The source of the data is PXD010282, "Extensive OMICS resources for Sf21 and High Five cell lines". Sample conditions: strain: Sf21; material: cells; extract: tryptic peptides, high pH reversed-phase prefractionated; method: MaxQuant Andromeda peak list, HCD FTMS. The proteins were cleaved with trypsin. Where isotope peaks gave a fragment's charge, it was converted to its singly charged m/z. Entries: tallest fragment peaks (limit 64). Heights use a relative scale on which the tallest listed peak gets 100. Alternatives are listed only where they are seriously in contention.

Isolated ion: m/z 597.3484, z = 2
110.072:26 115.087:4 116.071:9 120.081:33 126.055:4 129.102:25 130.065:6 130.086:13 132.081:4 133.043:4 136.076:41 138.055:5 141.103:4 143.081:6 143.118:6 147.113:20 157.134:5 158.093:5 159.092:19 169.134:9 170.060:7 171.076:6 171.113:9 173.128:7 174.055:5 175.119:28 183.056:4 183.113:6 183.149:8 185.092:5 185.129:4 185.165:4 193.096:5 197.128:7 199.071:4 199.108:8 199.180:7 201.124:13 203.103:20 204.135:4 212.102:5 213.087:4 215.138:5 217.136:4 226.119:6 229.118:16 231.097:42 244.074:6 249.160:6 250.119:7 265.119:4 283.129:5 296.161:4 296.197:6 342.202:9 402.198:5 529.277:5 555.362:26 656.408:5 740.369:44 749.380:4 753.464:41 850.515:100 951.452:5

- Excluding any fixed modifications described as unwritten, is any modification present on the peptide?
  None to report.

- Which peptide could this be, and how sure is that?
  {"TEIPPTPALVR": "99%"}

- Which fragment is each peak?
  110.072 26 ?
115.087 4 ?
116.071 9 ?
120.081 33 ?
126.055 4 ?
129.102 25 ?
130.065 6 ?
130.086 13 ?
132.081 4 ?
133.043 4 ?
136.076 41 ?
138.055 5 ?
141.103 4 ?
143.081 6 ?
143.118 6 ?
147.113 20 ?
157.134 5 ?
158.093 5 y1-NH3
159.092 19 ?
169.134 9 ?
170.060 7 ?
171.076 6 ?
171.113 9 ?
173.128 7 ?
174.055 5 ?
175.119 28 y1
183.056 4 ?
183.113 6 ?
183.149 8 ?
185.092 5 ?
185.129 4 ?
185.165 4 ?
193.096 5 ?
197.128 7 ?
199.071 4 ?
199.108 8 ?
199.180 7 ?
201.124 13 ?
203.103 20 a2
204.135 4 ?
212.102 5 ?
213.087 4 b2-H2O
215.138 5 ?
217.136 4 ?
226.119 6 ?
229.118 16 ?
231.097 42 b2
244.074 6 ?
249.160 6 ?
250.119 7 ?
265.119 4 ?
283.129 5 ?
296.161 4 PPT internal
296.197 6 ?
342.202 9 ?
402.198 5 ?
529.277 5 ?
555.362 26 y5
656.408 5 y6
740.369 44 ?
749.380 4 ?
753.464 41 y7
850.515 100 y8
951.452 5 ?

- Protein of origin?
  Uncharacterized protein LOC118270894 isoform X1 (LOC118270894, A0A9R0DR49, Spodoptera frugiperda), residues 873 to 883; it is shared, with other genes numbering 1.

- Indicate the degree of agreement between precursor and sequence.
  By calculation the m/z is 597.3481, which means an error of +0.6 ppm.